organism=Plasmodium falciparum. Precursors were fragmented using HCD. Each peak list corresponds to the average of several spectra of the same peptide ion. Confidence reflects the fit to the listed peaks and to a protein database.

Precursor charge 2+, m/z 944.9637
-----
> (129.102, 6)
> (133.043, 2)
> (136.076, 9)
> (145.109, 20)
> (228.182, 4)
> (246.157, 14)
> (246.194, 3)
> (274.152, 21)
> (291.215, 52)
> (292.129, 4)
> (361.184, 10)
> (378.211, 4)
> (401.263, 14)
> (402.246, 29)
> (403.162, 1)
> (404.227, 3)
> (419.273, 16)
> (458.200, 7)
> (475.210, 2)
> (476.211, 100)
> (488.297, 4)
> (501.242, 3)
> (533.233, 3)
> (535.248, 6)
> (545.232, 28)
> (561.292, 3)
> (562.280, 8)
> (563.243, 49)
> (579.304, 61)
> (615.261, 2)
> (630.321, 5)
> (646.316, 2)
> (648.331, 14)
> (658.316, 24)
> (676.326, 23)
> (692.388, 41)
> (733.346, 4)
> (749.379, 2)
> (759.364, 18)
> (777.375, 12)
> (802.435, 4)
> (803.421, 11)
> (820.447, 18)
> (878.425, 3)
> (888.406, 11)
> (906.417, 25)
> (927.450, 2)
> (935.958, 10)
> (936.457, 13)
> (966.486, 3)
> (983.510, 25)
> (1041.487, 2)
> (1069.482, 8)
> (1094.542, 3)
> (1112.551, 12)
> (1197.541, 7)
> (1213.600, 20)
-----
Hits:
* [+144.1021]-ESDSLTEYQLC[+57.0215]QK[+144.1021], probability 99%
Modifications: an iTRAQ 4-plex tag on the N-terminus, carbamidomethylation on C11 and an iTRAQ 4-plex tag on K13
Calculated monoisotopic mass: 1887.9128 Da
Bonds covered: 12 of 12
Order taken from the database: none
Labelled peaks:
-----
> (129.102, 6) (unassigned)
> (133.043, 2) (Imm-C(cam))
> (136.076, 9) (Imm-Y)
> (145.109, 20) (intact tag)
> (228.182, 4) (unassigned)
> (246.157, 14) (a1)
> (246.194, 3) (unassigned)
> (274.152, 21) (b1)
> (291.215, 52) (y1)
> (292.129, 4) (int. YQ)
> (361.184, 10) (b2)
> (378.211, 4) (unassigned)
> (401.263, 14) (y2-H2O)
> (402.246, 29) (y2-NH3)
> (403.162, 1) (unassigned)
> (404.227, 3) (unassigned)
> (419.273, 16) (y2)
> (458.200, 7) (b3-H2O)
> (475.210, 2) (unassigned)
> (476.211, 100) (b3)
> (488.297, 4) (unassigned)
> (501.242, 3) (unassigned)
> (533.233, 3) (unassigned)
> (535.248, 6) (a4)
> (545.232, 28) (b4-H2O)
> (561.292, 3) (y3-H2O)
> (562.280, 8) (y3-NH3)
> (563.243, 49) (b4)
> (579.304, 61) (y3)
> (615.261, 2) (unassigned)
> (630.321, 5) (unassigned)
> (646.316, 2) (unassigned)
> (648.331, 14) (a5)
> (658.316, 24) (b5-H2O)
> (676.326, 23) (b5)
> (692.388, 41) (y4)
> (733.346, 4) (unassigned)
> (749.379, 2) (a6)
> (759.364, 18) (b6-H2O)
> (777.375, 12) (b6)
> (802.435, 4) (unassigned)
> (803.421, 11) (y5-NH3)
> (820.447, 18) (y5)
> (878.425, 3) (a7)
> (888.406, 11) (b7-H2O)
> (906.417, 25) (b7)
> (927.450, 2) (unassigned)
> (935.958, 10) (precursor-H2O++)
> (936.457, 13) (precursor-NH3++)
> (966.486, 3) (y6-NH3)
> (983.510, 25) (y6)
> (1041.487, 2) (a8)
> (1069.482, 8) (b8)
> (1094.542, 3) (y7-H2O)
> (1112.551, 12) (y7)
> (1197.541, 7) (b9)
> (1213.600, 20) (y8)
-----